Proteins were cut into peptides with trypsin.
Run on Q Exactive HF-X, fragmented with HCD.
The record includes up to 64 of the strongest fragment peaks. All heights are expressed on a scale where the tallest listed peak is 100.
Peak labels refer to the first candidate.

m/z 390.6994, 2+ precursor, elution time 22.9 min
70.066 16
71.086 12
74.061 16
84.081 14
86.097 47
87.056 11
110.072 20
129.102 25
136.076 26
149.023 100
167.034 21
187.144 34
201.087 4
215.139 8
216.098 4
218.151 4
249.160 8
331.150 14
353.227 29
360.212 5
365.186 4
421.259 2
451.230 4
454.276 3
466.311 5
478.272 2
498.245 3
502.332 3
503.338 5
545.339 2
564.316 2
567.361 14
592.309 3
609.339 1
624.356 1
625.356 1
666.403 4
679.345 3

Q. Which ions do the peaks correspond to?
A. 365.19 y3 +SMK; 478.27 y4 +L; 592.31 y5 +N; 679.35 y6 +S; 129.10 y1-H2O; 74.06 a1; 84.08 imm. K-NH3; 86.10 imm. L/I; 87.06 imm. N

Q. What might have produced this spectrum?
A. TSNLSMK (confident)

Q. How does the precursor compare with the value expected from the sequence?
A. The mass error is -0.6 ppm, as the calculated m/z is 390.6996.

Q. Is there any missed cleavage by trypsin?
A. Missed cleavages: none.